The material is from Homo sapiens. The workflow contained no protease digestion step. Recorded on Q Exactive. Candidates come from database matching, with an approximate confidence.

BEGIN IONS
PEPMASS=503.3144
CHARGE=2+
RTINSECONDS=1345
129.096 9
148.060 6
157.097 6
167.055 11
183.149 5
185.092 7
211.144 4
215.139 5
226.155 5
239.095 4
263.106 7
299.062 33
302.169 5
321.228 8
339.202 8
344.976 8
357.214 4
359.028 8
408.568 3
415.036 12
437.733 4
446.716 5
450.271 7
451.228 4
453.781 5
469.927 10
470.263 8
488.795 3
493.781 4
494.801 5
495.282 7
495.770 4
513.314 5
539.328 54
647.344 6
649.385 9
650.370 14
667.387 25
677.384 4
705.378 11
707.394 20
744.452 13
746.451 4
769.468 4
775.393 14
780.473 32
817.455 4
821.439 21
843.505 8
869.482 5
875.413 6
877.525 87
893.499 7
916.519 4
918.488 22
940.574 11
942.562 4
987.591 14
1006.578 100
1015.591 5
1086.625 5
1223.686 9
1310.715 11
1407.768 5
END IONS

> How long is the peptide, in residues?
Residues: 9.

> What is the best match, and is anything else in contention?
{"KPLQPARPV": 0.99}

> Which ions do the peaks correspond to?
215.14 y2; 226.16 b2; 321.23 b3-H2O; 339.20 internal PLQ; 450.27 b4-NH3; 494.80 parent-NH3^2; 539.33 y5; 667.39 y6; 780.47 y7; 877.53 y8
Likely co-fragmented peptide: SPNGHRPQL (2+, m/z 503.26): 185.09 b2; 357.21 y3; 513.31 y4; 650.37 y5; 707.39 y6; 821.44 y7; 918.49 y8